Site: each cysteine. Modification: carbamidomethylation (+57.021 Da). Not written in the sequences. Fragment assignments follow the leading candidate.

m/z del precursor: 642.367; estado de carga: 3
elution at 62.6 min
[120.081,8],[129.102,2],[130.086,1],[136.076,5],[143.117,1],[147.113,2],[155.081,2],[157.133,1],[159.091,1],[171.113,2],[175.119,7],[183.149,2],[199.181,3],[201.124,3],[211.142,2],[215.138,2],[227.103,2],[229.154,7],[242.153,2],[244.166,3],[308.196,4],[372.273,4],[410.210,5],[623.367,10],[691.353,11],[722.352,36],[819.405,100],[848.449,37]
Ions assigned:
mz,ion
175.12,y1+ +R
722.35,y7+
819.41,y8+ +P
410.21,y8++
171.11,b2+ +LG
623.37,b6+
143.12,a2+
155.08,int PG
183.15,int LP-CO
211.14,int LP
215.14,int LT
227.10,int PE
120.08,F immonium
Peptide call: LGLPELTLGVLPGFGGTQR
Match probability: 0.90
Calculated mass: 1924.0782 Da
Share of listed intensity explained: 67%
Backbone bonds with an ion: 5 of 18
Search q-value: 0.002
Protein match: 3-hydroxyacyl-CoA dehydrogenase (PPAR00522_LOCUS4198, A0A7S0UTE4)

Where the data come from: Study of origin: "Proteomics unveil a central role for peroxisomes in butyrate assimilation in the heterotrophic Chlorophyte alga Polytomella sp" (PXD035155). The biological material was derived from Polytomella sp. SAG 198.80. Sample conditions: strain: SAG 198.80; material: cells; medium: HBP medium with butyrate (1 gC/L); time: exponential growth phase. The digestion used trypsin. Which instrument? Q Exactive HF.